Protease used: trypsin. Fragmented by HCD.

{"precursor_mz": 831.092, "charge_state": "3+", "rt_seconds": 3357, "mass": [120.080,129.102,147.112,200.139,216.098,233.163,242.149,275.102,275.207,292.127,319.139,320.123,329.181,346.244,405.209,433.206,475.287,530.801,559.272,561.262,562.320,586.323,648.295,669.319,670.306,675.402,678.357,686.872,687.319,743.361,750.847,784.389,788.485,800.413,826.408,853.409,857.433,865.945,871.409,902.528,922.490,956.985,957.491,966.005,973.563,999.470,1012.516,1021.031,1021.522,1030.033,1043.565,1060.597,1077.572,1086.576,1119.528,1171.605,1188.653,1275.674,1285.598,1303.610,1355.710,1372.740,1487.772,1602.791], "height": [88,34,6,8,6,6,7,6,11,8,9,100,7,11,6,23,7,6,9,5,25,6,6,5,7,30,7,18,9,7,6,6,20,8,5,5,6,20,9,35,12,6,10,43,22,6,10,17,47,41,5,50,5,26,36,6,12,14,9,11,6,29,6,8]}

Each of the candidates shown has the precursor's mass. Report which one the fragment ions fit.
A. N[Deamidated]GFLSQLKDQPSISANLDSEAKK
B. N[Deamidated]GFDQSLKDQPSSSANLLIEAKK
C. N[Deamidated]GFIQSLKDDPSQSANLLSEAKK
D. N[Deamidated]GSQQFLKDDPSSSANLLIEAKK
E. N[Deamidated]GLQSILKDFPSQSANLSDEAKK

Which one? C, N[Deamidated]GFIQSLKDDPSQSANLLSEAKK. In terms of matched b and y ions, the counts are 14 for A, 6 for B, 28 for C, 4 for D and 4 for E.

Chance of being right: 0.98
What each peak is: 120.080 [immonium F] | 129.102 [y1-18] | 147.112 [y1] | 200.139 [AK internal] | 216.098 [QS internal] | 242.149 [IQ internal] | 275.207 [y2] | 292.127 [a3] | 320.123 [b3] | 329.181 [IQS internal] | 346.244 [y3] | 405.209 [a4] | 433.206 [b4] | 475.287 [y4] | 530.801 [y10^2+] | 561.262 [b5] | 562.320 [y5] | 586.323 [y11-17^2+] | 648.295 [b6] | 675.402 [y6] | 678.357 [y13-17^2+] | 686.872 [y13^2+] | 750.847 [b14-18^2+] | 788.485 [y7] | 857.433 [y16-17^2+] | 865.945 [y16^2+] | 902.528 [y8] | 922.490 [y17^2+] | 957.491 [y18-17^2+] | 966.005 [y18^2+] | 973.563 [y9] | 1021.031 [y19-18^2+] | 1021.522 [y19-17^2+] | 1030.033 [y19^2+] | 1043.565 [y10-17] | 1060.597 [y10] | 1077.572 [y20-18^2+] | 1086.576 [y20^2+] | 1119.528 [b10] | 1188.653 [y11] | 1275.674 [y12] | 1285.598 [b12-18] | 1303.610 [b12] | 1355.710 [y13-17] | 1372.740 [y13] | 1487.772 [y14] | 1602.791 [y15]